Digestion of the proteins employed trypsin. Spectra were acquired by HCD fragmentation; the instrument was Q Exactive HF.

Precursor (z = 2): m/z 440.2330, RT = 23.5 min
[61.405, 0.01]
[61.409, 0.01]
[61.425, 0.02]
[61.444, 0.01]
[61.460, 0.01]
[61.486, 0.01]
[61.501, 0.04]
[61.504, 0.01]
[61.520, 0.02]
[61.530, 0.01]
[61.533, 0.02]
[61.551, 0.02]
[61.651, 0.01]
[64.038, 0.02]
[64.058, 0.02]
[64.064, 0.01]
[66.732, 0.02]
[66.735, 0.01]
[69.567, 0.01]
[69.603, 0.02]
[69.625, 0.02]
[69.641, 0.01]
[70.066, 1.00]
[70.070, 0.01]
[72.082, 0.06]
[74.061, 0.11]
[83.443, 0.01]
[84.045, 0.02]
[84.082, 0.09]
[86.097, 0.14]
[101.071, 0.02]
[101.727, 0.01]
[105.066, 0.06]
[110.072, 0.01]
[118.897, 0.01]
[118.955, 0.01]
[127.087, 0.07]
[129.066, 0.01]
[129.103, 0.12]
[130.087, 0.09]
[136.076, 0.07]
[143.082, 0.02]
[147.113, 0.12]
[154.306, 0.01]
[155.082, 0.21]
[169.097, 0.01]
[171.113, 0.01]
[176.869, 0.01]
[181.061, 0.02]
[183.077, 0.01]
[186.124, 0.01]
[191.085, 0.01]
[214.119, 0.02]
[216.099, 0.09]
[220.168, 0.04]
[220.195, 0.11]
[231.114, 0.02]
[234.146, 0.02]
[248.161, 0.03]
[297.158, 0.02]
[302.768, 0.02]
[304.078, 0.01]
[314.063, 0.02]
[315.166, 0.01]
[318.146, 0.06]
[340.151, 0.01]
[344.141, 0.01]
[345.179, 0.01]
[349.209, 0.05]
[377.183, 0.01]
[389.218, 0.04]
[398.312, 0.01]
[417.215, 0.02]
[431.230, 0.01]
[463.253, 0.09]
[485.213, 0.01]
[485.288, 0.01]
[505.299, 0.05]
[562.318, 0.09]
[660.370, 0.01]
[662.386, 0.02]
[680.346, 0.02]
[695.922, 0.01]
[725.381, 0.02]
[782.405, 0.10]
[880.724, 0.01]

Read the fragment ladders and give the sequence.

A neutral mass of 878.451 Da follows from the precursor at m/z 440.2330 with charge 2+.

y ladder, starting at 19.018 for water plus a proton, read from the C-terminus:
y1 147.113: +128.095 = K
y2 248.161: +101.048 = T
y3 349.209: +101.048 = T
y4 463.253: +114.044 = N
y5 562.318: +99.065 = V
y6 725.381: +163.063 = Y
y7 782.405: +57.024 = G
Difference between MH+ and the last y ion: 97.05 = P

b series | from N-terminus | start H+ (1.007):
b2 155.082: +154.075 = a gap that fits G + P (order open)
b3 318.146: +163.064 = Y
b4 417.215: +99.069 = V

The match is the peptide PGYVNTTK. Its calculated mass is 878.450 Da.

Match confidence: 0.99
Annotation:
mz,ion
147.113,y1
248.161,y2
349.209,y3
463.253,y4
562.318,y5
725.381,y6
782.405,y7
155.082,b2
318.146,b3
417.215,b4
129.103,y1-H2O
130.087,y1-NH3
127.087,a2
389.218,a4
431.230,prec-H2O 2+
186.124,internal-VN-CO
214.119,internal-VN
216.099,internal-NT
297.158,internal-VNT-H2O
315.166,internal-VNT
377.183,internal-YVN
70.066,immonium P
72.082,immonium V
74.061,immonium T
84.082,immonium K-NH3
136.076,immonium Y